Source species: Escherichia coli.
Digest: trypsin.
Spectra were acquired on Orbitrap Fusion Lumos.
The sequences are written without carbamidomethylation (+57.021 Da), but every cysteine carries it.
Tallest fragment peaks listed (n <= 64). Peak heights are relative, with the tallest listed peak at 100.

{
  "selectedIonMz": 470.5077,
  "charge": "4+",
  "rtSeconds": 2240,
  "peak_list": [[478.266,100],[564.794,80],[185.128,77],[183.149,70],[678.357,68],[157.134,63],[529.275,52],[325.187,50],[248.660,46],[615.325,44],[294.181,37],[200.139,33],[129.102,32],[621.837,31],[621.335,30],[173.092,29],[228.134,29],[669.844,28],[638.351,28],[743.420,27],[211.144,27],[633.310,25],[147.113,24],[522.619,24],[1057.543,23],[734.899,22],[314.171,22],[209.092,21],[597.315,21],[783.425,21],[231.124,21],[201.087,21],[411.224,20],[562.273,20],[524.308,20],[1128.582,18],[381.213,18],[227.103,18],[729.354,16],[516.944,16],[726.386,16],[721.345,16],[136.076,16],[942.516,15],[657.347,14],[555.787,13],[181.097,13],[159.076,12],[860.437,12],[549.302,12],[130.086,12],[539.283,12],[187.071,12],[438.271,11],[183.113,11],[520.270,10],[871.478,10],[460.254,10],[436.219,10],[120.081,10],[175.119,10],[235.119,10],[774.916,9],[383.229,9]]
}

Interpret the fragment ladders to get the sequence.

The precursor ion (m/z 470.5077, charge 4+) has a neutral mass of 1878.002 Da.

We read the y series from the C-terminus, starting from water plus a proton (19.018):
y1 147.113: +128.095 = K
y2 294.181: +147.068 = F
y3 381.213: +87.032 = S
y4 478.266: +97.053 = P
y5 615.325: +137.059 = H
y6 743.420: +128.095 = K
y7 871.478: +128.058 = Q
y8 942.516: +71.038 = A
y9 1057.543: +115.027 = D
y10 1128.582: +71.039 = A
Step from the last y ion to MH+: 750.43 = an unresolved gap

Start at 1.007 (a proton) and follow the b series from the N-terminus:
b2 185.128: +184.121 = possibly A + L/I
b3 314.171: +129.043 = E
b4 411.224: +97.053 = P
b5 524.308: +113.084 = L/I
b6 638.351: +114.043 = N

Joining the ladders at b 638.351 and y 1128.582: 113.08 = L/I

These singly charged ions give only part of the sequence: [184.121 Da]EPLNLADAQKHPSFK. Read L as L or I.

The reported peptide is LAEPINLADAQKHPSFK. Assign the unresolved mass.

184.121 = LA (calculated 184.121)
Its calculated mass is 1878.000 Da, and the precursor gives 1878.002.

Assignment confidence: 99%
Ions assigned:
  120.081 immonium F
  129.102 y_1-H2O
  130.086 y_1-NH3
  147.113 y_1
  157.134 a_2
  159.076 int AD-CO
  173.092 int AE-CO
  183.149 int PI-CO
  185.128 b_2
  187.071 int AD
  200.139 int IN-CO
  201.087 int AE
  209.092 int EP-H2O
  211.144 int PI
  227.103 int EP
  228.134 int IN
  231.124 y_4-NH3²⁺
  235.119 int HP
  294.181 y_2
  314.171 b_3
  325.187 int PIN
  381.213 y_3
  383.229 a_4
  411.224 b_4
  438.271 int PINL
  460.254 y_4-H2O
  478.266 y_4
  520.270 y_9-H2O²⁺
  522.619 y_14³⁺
  524.308 b_5
  529.275 y_9²⁺
  555.787 y_10-H2O²⁺
  564.794 y_10²⁺
  597.315 y_5-H2O
  615.325 y_5
  621.335 y_11²⁺
  621.837 y_11²⁺+i
  638.351 b_6
  669.844 y_12-NH3²⁺
  678.357 y_12²⁺
  726.386 y_6-NH3
  734.899 y_13²⁺
  743.420 y_6
  774.916 y_14-NH3²⁺
  783.425 y_14²⁺
  871.478 y_7
  942.516 y_8
  1057.543 y_9
  1128.582 y_10